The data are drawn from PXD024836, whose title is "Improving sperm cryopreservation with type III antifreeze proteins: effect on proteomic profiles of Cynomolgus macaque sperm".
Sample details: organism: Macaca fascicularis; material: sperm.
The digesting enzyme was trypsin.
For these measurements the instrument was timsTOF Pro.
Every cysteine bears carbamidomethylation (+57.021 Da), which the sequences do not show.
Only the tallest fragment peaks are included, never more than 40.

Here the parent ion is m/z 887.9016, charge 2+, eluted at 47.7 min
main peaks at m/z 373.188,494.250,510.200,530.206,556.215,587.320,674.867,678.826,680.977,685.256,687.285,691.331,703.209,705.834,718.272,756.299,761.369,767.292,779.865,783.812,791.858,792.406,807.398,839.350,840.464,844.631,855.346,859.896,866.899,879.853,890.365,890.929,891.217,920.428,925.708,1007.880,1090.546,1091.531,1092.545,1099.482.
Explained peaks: 1090.546: y10, 678.826: y12++ +HE, 779.865: y14++ +MA, 556.215: b5, 685.256: b6 +E, 756.299: b7 +A, 705.834: y13-NH3++
Likeliest peptide: SEMAHEAVELTAAEMR, probability 0.80; another sequence or form, probability 0.20